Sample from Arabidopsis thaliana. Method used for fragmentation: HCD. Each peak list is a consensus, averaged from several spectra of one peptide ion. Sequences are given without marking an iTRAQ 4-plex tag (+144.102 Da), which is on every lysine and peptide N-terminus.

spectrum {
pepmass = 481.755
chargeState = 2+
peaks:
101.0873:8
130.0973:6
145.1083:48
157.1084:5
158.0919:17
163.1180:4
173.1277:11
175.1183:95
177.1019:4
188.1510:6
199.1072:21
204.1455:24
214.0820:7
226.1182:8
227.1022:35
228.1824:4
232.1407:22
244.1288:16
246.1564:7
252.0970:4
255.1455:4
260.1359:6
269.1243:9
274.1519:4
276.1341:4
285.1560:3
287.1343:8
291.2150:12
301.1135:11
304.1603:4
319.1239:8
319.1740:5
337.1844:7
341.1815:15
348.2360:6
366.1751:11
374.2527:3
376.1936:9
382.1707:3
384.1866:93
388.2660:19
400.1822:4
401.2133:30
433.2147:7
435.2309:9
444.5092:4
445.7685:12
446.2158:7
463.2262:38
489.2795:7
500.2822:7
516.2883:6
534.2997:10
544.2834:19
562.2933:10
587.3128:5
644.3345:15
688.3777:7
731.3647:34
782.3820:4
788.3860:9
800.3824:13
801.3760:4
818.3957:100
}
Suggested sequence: SSGSVPER - 99%
Calculated mass: 961.4951 Da
Share of listed intensity explained: 64%
Bonds covered: 7 of 7
Organism: Arabidopsis thaliana
Annotation: 145.1083 -> intact tag; 157.1084 -> y1-H2O; 158.0919 -> y1-NH3; 175.1183 -> y1; 199.1072 -> internal PE-CO; 204.1455 -> a1; 226.1182 -> internal GSV-H2O; 227.1022 -> internal PE; 232.1407 -> b1; 244.1288 -> internal GSV; 285.1560 -> y5-H2O++; 287.1343 -> y2-NH3; 304.1603 -> y2; 319.1740 -> b2; 341.1815 -> internal GSVP; 376.1936 -> b3; 384.1866 -> y3-NH3; 401.2133 -> y3; 435.2309 -> a4; 463.2262 -> b4; 500.2822 -> y4; 534.2997 -> a5; 544.2834 -> b5-H2O; 562.2933 -> b5; 587.3128 -> y5; 644.3345 -> y6; 731.3647 -> y7; 788.3860 -> b7